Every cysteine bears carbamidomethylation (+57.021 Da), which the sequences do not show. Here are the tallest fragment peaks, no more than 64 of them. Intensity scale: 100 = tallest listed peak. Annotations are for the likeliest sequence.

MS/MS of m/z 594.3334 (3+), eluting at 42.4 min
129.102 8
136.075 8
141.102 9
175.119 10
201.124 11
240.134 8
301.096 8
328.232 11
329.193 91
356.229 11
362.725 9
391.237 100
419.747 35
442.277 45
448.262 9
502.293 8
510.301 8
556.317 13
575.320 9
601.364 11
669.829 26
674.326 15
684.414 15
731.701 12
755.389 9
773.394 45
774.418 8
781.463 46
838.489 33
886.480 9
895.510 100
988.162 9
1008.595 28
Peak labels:
ion	m/z
y(1)	175.12
int. TV	201.12
a(2)	328.23
y(3)	329.19
b(2)	356.23
y(6)^2+	391.24
y(7)^2+	419.75
y(4)	442.28
y(8)^2+	448.26
int. GPK[+114.0429]L	510.30
b(5)	674.33
y(5)	684.41
b(6)-18	755.39
b(6)	773.39
y(6)	781.46
y(7)	838.49
b(7)	886.48
y(8)	895.51
y(9)	1008.60
Possible sequences:
1) K[+114.0429]LCGTVLGGPK[+114.0429]LPGR (85%)
Mods: a diglycine remnant of ubiquitin on K1 and a diglycine remnant of ubiquitin on K11
Calculated mass: 1779.9778 Da
Cleavages seen: 10 of 14
Source protein: Cathepsin B (Ctsb, P10605)
Position in protein: 57-71
Taxon: Mus musculus

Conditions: Derived from Mus musculus. Sample conditions: material: macrophages; treatment: vehicle (PBS); extract: K-ε-GG ubiquitin remnant peptide enrichment. The digestion used trypsin. The instrument was Q Exactive, and the fragmentation method was HCD.